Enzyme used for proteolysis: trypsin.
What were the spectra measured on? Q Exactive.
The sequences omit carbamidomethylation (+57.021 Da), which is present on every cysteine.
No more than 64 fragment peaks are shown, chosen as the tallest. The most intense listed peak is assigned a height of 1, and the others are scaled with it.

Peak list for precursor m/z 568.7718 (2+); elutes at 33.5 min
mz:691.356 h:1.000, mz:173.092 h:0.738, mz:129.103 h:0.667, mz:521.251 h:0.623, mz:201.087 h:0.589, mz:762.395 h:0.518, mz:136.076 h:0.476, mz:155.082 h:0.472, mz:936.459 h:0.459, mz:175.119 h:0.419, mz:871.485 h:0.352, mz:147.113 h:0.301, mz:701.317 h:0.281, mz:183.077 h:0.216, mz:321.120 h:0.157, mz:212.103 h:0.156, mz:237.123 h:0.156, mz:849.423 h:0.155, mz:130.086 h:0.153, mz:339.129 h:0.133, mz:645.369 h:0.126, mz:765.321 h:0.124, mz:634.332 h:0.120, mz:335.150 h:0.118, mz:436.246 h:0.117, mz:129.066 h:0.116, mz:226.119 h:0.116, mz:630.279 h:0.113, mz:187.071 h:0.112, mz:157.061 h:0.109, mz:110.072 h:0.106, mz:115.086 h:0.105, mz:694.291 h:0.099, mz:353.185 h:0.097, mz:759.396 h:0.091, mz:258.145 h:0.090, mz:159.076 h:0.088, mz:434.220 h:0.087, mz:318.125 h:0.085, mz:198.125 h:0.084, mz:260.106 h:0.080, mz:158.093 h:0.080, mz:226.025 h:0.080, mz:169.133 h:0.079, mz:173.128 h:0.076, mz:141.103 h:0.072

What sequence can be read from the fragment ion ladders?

The precursor sits at m/z 568.7718 with charge 2+, so the neutral mass is 1135.529 Da.

The y-ion series, read from the C-terminus, with a start of 19.018 (water plus a proton):
y1 175.119: +156.101 = R
y2 335.150: +160.031 = C(+57.02)
y3 434.220: +99.070 = V
y4 521.251: +87.031 = S
y5 634.332: +113.081 = L/I
y6 691.356: +57.024 = G
y7 762.395: +71.039 = A
y8 849.423: +87.028 = S
y9 936.459: +87.036 = S
Remaining mass between the last y ion and MH+: 200.08 = a gap that could be A + E

These singly charged ions give only part of the sequence: <200.08>SSAGLSVCR. L = Leu or Ile.

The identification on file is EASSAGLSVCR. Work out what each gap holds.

The gap of 200.08 is EA, calculated 200.080.
The whole peptide comes to 1135.529 Da, against 1135.529 measured.

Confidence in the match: firm
Fragment annotation:
129.066  int. AG
158.093  y1-NH3
159.076  int. AS
173.092  a2
175.119  y1
183.077  b2-H2O
201.087  b2
258.145  int. GLS
260.106  int. VC
318.125  y2-NH3
335.150  y2
434.220  y3
521.251  y4
634.332  y5
691.356  y6
762.395  y7
849.423  y8
936.459  y9